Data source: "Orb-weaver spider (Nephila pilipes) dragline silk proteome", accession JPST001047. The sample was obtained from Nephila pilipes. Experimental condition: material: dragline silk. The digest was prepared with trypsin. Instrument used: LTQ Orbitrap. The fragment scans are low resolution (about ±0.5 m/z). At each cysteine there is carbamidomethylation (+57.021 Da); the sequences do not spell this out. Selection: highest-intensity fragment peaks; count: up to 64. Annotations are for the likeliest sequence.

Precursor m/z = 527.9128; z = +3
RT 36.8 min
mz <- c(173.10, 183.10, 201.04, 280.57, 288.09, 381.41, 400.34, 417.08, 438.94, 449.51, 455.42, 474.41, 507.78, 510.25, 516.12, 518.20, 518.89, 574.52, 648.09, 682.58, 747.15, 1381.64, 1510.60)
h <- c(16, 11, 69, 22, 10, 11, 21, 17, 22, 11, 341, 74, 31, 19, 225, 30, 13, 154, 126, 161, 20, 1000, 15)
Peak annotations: 1381.64 y13, 455.42 y13-H2O(3+), 682.58 y13-H2O(2+), 574.52 y11(2+), 648.09 y12(2+), 474.41 y9(2+), 201.04 b2, 280.57 y5(2+), 438.94 y8(2+), 173.10 a2, 1510.60 y14, 288.09 b3
Ranked matches:
1. AESFSIANSDGN(deam)GRR, 85%
2. AESFSIAN(deam)SDGNGRR, 10%
These differ only in where the modification sits.
PTMs: deamidation on N12; Elemental formula: C63H100N22O26; Precursor mass error: -0.8 ppm; Explained intensity: 83%; Cleavages seen: 7 of 14; Protein: Uncharacterized protein (NPIL_72661, A0A8X6MMH5); Precursor neutral mass: 1580.717 Da